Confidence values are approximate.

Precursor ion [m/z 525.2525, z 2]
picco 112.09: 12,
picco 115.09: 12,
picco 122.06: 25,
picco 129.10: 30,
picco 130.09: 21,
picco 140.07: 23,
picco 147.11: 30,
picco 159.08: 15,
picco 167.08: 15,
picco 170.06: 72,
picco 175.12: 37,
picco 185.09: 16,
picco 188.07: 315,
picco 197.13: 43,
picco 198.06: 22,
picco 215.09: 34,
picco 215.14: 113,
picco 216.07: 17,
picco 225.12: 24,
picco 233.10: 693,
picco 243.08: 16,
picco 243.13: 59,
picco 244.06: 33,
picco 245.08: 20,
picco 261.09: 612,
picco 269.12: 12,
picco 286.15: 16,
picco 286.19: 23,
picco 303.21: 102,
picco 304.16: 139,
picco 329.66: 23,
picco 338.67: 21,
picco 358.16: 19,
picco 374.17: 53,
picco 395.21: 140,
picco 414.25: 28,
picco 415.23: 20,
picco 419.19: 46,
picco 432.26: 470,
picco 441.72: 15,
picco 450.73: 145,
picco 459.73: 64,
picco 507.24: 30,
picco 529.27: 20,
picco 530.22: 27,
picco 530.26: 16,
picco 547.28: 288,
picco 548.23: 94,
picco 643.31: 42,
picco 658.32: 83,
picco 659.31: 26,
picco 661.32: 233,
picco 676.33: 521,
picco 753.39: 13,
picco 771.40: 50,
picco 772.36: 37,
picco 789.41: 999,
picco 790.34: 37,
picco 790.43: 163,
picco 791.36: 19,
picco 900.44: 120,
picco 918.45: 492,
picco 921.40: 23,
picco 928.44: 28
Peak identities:
789.41,y6
233.10,a2
261.09,b2
676.33,y5
918.45,y7
432.26,y3
547.28,y4
450.73,y7-H2O^2+
395.21,y6^2+
900.44,y7-H2O
215.14,int EL-CO
303.21,y2
658.32,y5-H2O
459.73,y7^2+
243.13,int EL
374.17,b3
771.40,y6-H2O
147.11,y1
129.10,y1-H2O
414.25,y3-H2O
530.22,int EDER
659.31,y5-NH3
225.12,int EL-H2O
329.66,y5-H2O^2+
286.19,y2-NH3
130.09,y1-NH3
338.67,y5^2+
415.23,y3-NH3
529.27,y4-H2O
245.08,int ED
358.16,int LED
286.15,int ER
530.26,y4-NH3
243.08,b2-H2O
112.09,immonium R-NH3
Sequence: MELEDERK
Chance of being right: 0.99
Modifications: none
Share of listed intensity explained: 77%
Backbone bonds with an ion: 7 of 7
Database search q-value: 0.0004
Stretches of unproven order: none

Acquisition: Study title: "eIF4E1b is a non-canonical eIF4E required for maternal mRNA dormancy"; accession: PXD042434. Organism: Danio rerio. Protease used: trypsin. Precursors were fragmented using HCD.